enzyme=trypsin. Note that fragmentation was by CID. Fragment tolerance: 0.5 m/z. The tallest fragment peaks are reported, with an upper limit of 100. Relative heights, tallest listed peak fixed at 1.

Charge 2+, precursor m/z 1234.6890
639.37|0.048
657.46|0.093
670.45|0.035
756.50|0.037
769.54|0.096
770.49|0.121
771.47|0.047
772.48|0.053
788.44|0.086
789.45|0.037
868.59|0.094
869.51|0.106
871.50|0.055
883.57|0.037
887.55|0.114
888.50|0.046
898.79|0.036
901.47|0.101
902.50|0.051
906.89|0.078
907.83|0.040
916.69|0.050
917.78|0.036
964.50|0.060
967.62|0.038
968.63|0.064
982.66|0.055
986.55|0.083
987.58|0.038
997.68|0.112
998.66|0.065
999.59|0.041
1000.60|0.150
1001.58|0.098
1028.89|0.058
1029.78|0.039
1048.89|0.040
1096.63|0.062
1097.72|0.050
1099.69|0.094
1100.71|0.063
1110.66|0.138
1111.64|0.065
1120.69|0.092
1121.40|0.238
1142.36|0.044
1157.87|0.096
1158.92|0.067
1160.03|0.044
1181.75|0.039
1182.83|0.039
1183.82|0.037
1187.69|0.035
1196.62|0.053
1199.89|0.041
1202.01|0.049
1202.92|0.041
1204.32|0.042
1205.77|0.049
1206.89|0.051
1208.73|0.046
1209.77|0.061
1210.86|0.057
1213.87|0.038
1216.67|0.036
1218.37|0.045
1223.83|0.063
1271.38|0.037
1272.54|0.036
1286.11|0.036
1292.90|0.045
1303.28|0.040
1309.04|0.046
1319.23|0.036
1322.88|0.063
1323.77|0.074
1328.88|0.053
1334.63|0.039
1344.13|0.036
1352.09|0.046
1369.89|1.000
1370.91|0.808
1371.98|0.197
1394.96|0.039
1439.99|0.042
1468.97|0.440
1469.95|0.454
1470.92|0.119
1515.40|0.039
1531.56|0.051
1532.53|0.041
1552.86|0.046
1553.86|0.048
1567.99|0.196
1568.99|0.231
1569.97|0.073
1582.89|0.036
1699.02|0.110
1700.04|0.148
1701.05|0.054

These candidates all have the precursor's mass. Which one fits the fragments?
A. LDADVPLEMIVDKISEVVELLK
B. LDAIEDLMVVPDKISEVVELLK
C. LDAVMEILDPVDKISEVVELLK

B, i.e. LDAIEDLMVVPDKISEVVELLK.

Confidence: 99%
Ion assignments: b6-H2O 639.37 | b6 657.46 | b7 770.49 | b7 M+1 771.47 | b8-H2O 883.57 | b8 901.47 | b8 M+1 902.50 | y8 916.69 | y8 M+1 917.78 | b9-H2O 982.66 | b9 1000.60 | b9 M+1 1001.58 | b10 1099.69 | b10 M+1 1100.71 | y20++ 1120.69 | y10 1157.87 | y10 M+1 1158.92 | b11 1196.62 | y12 1369.89 | y12 M+1 1370.91 | y13 1468.97 | y13 M+1 1469.95 | b14 1552.86 | b14 M+1 1553.86 | y14 1567.99 | y14 M+1 1568.99 | y15 1699.02